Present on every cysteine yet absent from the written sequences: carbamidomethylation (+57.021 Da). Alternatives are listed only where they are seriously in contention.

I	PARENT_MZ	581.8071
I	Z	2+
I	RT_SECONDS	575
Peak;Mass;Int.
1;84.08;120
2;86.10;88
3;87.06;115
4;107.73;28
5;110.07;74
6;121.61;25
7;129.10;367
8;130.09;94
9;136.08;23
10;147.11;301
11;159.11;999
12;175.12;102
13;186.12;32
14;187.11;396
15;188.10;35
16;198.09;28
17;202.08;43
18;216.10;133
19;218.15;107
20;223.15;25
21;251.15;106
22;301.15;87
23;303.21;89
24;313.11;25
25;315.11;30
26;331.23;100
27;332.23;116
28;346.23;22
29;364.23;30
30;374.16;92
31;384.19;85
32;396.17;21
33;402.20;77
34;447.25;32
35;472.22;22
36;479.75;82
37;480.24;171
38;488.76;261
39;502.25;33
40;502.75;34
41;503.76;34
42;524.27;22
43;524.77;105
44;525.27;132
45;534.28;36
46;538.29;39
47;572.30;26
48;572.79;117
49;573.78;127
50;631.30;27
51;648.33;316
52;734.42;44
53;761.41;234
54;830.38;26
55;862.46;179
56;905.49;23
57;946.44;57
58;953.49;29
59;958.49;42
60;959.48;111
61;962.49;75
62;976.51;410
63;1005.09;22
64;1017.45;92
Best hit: SVNTINSDGKK
Confidence in the match: almost certain, 99%
Runners-up: none found
Modifications: none
Theoretical neutral mass: 1161.5990 Da
Precursor neutral mass: 1161.600 Da
Identified fragments:
- a2+, 159.11
- y9+, 976.51
- b2+, 187.11
- y1-H2O+, 129.10
- y6+, 648.33
- y1+, 147.11
- y9++, 488.76
- y7+, 761.41
- y8+, 862.46
- y9-NH3++, 480.24
- int NT, 216.10
- K-NH3 immonium, 84.08
- y3+, 332.23
- N immonium, 87.06
- y9-NH3+, 959.48
- y1-NH3+, 130.09
- L/I immonium, 86.10
- b3+, 301.15
- b4-H2O+, 384.19
- y9-H2O++, 479.75
- b4+, 402.20
- int NS, 202.08
- y9-H2O+, 958.49
- y10++, 538.29
- y5+, 534.28
- int NT-CO, 188.10
- y4+, 447.25
- int GK, 186.12
- int NT-H2O, 198.09
- y6-NH3+, 631.30

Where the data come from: The sample was digested using trypsin.